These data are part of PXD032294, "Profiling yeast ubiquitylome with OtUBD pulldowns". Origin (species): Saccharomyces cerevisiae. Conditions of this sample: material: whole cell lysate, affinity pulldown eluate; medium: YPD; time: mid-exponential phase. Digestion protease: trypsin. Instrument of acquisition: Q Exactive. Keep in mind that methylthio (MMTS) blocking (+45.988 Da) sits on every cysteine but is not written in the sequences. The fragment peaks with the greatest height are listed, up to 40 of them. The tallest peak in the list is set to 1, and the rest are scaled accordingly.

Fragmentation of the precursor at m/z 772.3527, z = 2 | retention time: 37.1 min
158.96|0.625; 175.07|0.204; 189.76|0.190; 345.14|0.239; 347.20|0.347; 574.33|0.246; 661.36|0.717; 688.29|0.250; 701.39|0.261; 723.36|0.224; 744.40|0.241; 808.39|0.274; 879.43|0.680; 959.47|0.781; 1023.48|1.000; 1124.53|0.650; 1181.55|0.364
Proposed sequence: SSSTGTGSAM[+15.9949]SGGLATR
Estimated confidence: very strong
Lower-ranked matches: none found
Explained intensity: 65% | Backbone bonds with an ion: 9 of 16 | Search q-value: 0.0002 | Source protein: Protein BIM1 (BIM1, P40013) | Residues: 147-163 | Precursor neutral mass: 1542.691 Da | Order not fixed by the main ion series: S3-T4, G7-S8, G12-L14, A15-R17
Assignments:
  347.20 y(3)
  574.33 y(6)
  661.36 y(7)
  808.39 y(8)
  879.43 y(9)
  1023.48 y(11)
  1124.53 y(12)
  1181.55 y(13)
  175.07 b(2)
  345.14 b(4)-18